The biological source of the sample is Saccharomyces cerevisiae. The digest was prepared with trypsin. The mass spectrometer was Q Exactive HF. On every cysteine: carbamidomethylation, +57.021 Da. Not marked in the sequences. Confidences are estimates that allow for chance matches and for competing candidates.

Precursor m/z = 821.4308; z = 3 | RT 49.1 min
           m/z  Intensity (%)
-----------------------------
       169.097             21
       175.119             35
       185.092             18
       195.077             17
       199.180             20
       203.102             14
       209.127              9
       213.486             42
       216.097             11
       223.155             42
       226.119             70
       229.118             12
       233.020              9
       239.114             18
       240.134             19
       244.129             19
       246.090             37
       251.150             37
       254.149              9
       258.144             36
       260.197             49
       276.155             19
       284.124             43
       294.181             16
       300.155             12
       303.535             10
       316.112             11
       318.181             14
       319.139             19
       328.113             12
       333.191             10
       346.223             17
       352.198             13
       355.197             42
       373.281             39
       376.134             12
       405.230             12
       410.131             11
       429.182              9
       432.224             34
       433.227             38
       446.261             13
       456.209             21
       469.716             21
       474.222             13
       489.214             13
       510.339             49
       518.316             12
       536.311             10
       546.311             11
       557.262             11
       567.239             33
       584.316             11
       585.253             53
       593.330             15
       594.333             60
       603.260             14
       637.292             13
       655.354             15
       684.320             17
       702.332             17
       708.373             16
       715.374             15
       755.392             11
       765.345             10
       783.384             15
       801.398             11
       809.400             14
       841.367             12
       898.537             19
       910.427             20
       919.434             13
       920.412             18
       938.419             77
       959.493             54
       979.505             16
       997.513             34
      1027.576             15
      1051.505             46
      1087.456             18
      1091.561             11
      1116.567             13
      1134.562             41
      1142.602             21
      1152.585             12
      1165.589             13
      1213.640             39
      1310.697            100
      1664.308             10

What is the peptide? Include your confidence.
ETDKEVVLTHPADETTSVHILK
Assignment confidence: 99%

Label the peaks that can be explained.
203.102 = a2; 260.197 = y2; 284.124 = PAD internal; 316.112 = ADE internal; 328.113 = b3-H2O; 352.198 = LTH internal; 373.281 = y3; 456.209 = b4-H2O; 474.222 = b4; 510.339 = y4; 585.253 = b5-H2O; 603.260 = b5; 684.320 = b6-H2O; 702.332 = b6; 715.374 = y13-H2O(2+); 783.384 = b7-H2O; 801.398 = b7; 898.537 = y8; 997.513 = b9-H2O; 1027.576 = y9; 1142.602 = y10; 1152.585 = b10; 1213.640 = y11; 1310.697 = y12

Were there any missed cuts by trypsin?
1 missed, following K4.

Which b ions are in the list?
b4, b5, b6, b7 and b10.

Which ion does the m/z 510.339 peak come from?
m/z 510.339 = y4; the last 4 residues (HILK), charge 1+.

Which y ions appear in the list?
y2, y3, y4, y8, y9, y10, y11 and y12.